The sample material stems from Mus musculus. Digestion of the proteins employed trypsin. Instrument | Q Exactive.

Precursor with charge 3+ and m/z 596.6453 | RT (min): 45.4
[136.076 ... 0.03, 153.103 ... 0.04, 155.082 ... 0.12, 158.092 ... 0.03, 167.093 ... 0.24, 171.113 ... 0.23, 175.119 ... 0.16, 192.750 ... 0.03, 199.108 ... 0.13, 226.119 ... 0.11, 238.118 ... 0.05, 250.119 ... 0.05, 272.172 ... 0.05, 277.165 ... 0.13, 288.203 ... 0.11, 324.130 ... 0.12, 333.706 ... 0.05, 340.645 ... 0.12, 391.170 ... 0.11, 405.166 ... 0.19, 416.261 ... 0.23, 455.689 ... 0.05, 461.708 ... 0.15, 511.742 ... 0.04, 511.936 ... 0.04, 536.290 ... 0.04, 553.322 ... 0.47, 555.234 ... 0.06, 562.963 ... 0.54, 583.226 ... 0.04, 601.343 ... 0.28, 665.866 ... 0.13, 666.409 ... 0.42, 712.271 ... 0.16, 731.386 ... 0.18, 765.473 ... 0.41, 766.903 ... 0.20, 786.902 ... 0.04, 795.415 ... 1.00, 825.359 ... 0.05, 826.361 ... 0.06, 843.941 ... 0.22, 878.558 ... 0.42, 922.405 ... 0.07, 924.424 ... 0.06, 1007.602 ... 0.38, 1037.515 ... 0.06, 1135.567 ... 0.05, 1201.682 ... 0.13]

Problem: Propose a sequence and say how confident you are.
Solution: TPGAMEH[+57.0215]ELVLHQLR, 90%

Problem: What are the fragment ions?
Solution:
ion	m/z
y13++	795.415
y14+++	562.963
y4	553.322
y7	878.558
y5	666.409
y6	765.473
y8	1007.602
y9++	601.343
a2	171.113
y3	416.261
y14++	843.941
y12++	766.903
y11++	731.386
y1	175.119
y9	1201.682
y10++	665.866
y4++	277.165
b2	199.108
internal EH[+57.0215]	324.130
internal PG	155.082
internal PGA	226.119
b7++	391.170
y2	288.203
b8++	455.689
b3-H2O	238.118
y5++	333.706
y13-NH3++	786.902
y4-NH3	536.290
y1-NH3	158.092